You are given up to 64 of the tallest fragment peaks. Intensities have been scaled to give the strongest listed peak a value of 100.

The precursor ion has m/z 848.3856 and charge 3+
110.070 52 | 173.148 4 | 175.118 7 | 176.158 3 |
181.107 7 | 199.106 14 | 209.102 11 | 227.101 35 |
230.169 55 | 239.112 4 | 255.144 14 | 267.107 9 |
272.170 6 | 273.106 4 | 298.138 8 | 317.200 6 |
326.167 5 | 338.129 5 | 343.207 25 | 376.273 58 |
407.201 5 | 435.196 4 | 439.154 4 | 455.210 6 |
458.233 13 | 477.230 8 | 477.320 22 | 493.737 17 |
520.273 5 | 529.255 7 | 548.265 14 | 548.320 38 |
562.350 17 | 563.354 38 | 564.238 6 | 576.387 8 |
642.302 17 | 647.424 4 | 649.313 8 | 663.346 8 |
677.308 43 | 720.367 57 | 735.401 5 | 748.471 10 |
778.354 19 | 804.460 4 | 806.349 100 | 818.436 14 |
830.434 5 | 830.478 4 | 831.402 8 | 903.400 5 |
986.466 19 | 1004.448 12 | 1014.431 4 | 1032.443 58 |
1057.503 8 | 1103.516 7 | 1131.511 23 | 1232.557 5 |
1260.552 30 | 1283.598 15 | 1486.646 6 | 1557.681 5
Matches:
1. [TMT6plex]-SC[Carbamidomethyl]AEEPEVEPEAHEGDGDK[TMT6plex] | 99%
Formula: C99[13C]8H165N25[15N]2O42S; Calculated monoisotopic mass: 2542.1535 Da; Cleavages seen: 15 of 18; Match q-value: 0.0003; Precursor neutral mass: 2542.135 Da
What each peak is: 110.070 = imm(H); 181.107 = int. AH-CO; 199.106 = int. EP-CO; 209.102 = int. AH; 227.101 = int. EP; 230.169 = cleaved tag; 239.112 = int. HE-CO; 267.107 = int. HE; 298.138 = int. PEA; 317.200 = b1; 326.167 = int. PEV; 376.273 = y1; 435.196 = int. PEAH; 439.154 = int. HEGD; 455.210 = int. EPEV; 477.230 = b2; 493.737 = y7²⁺; 520.273 = a3; 529.255 = y8²⁺; 548.265 = b3; 548.320 = y3; 564.238 = int. PEAHE; 642.302 = y10²⁺; 649.313 = a4; 663.346 = y4; 677.308 = b4; 720.367 = y5; 778.354 = a5; 806.349 = b5; 831.402 = y6-H2O; 903.400 = b6; 986.466 = y7; 1004.448 = a7; 1014.431 = b7-H2O; 1032.443 = b7; 1057.503 = y8; 1103.516 = a8; 1131.511 = b8; 1232.557 = a9; 1260.552 = b9; 1283.598 = y10; 1486.646 = b11; 1557.681 = b12

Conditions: The digest was prepared with trypsin. The method of fragmentation was HCD.